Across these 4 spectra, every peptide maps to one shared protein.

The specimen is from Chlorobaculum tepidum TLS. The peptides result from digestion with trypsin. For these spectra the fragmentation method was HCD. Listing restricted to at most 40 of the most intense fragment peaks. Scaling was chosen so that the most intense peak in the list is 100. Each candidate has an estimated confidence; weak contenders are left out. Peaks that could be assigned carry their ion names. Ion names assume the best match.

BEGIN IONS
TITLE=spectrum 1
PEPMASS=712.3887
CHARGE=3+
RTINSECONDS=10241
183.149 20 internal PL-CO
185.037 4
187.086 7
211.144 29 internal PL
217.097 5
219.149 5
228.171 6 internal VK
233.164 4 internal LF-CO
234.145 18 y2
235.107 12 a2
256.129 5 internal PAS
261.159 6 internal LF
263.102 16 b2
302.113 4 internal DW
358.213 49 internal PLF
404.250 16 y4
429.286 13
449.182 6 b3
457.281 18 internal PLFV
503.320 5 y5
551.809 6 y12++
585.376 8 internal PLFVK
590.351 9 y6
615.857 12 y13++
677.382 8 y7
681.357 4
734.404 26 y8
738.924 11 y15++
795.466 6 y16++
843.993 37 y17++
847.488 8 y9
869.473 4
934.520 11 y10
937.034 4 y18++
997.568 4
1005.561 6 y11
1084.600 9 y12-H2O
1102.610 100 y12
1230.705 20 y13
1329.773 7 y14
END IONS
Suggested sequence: FDWPLFVKPASLGSSVGISK, 0.99

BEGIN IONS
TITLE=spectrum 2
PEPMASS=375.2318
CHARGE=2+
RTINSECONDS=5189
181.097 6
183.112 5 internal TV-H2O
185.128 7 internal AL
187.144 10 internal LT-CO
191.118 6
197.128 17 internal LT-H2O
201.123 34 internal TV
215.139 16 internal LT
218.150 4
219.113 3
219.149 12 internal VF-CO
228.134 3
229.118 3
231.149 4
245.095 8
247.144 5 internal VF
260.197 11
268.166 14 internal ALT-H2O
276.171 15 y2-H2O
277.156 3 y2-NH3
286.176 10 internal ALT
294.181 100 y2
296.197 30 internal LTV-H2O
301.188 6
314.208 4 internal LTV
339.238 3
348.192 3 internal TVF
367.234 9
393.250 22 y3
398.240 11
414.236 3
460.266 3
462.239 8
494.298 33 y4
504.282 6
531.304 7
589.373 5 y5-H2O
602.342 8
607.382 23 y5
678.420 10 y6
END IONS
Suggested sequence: AALTVFK, 0.99

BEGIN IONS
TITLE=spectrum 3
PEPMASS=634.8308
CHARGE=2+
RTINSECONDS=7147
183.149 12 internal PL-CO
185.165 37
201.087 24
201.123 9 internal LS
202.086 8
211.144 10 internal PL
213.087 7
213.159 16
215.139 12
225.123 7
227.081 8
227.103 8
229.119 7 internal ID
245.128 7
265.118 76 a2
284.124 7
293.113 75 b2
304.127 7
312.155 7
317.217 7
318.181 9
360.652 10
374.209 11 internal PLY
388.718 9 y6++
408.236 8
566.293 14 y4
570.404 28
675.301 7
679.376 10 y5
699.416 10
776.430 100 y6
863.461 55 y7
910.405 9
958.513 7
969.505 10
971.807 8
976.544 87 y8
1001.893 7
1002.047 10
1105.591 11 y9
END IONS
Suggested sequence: YELSPLYIDR, 0.99

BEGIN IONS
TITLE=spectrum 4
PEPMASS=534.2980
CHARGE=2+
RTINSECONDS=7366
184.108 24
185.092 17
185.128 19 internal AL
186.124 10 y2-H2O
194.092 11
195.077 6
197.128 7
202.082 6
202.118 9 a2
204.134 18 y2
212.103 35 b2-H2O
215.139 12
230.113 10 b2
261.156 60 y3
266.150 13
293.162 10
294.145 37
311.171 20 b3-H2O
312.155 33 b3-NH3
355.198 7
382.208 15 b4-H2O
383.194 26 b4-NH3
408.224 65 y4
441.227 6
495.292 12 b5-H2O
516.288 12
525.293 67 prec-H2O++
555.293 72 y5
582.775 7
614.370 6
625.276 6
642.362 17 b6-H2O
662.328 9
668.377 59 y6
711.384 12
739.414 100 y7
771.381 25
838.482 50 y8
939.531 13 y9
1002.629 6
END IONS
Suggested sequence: QTVALFFGGK, 0.99

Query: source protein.
D-alanine--D-alanine ligase (ddl, Q8KCR8).

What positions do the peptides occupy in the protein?
QTVALFFGGK (4-13), YELSPLYIDR (36-45), FDWPLFVKPASLGSSVGISK (182-201), AALTVFK (288-294).

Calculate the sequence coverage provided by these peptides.
47/364 residues (13%).